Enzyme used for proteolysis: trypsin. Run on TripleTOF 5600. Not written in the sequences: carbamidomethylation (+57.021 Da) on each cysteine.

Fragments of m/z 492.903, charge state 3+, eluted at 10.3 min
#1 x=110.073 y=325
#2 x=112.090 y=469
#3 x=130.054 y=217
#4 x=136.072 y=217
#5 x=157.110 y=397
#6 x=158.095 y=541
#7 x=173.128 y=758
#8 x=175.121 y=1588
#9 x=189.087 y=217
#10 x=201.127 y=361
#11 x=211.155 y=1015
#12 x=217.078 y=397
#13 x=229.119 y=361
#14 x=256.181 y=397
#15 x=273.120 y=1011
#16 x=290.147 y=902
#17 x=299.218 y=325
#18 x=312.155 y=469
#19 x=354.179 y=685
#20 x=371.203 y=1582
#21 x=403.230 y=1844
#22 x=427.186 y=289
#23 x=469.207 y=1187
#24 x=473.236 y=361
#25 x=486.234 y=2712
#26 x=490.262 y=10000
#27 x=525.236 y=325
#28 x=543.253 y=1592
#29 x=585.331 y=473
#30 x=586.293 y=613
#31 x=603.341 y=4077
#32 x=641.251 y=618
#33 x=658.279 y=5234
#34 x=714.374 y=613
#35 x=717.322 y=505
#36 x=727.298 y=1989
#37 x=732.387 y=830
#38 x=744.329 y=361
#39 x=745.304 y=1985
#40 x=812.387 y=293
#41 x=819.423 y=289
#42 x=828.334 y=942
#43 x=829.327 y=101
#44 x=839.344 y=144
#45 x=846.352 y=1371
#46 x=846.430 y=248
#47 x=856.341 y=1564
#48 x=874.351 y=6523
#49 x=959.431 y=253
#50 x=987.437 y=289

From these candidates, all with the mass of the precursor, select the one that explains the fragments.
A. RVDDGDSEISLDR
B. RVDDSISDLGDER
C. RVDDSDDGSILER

The answer is A, RVDDGDSEISLDR. Per candidate, the matched b and y ions number 15 for A, 4 for B and 4 for C.

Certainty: 0.99
Labelled peaks:
175.12 y1
290.15 y2
403.23 y3
490.26 y4
603.34 y5
732.39 y6
819.42 y7
256.18 b2
371.20 b3
486.23 b4
543.25 b5
658.28 b6
745.30 b7
874.35 b8
987.44 b9
157.11 y1-18
158.10 y1-17
273.12 y2-17
473.24 y4-17
585.33 y5-18
714.37 y6-18
354.18 b3-17
469.21 b4-17
525.24 b5-18
641.25 b6-17
727.30 b7-18
856.34 b8-18
229.12 int(LD)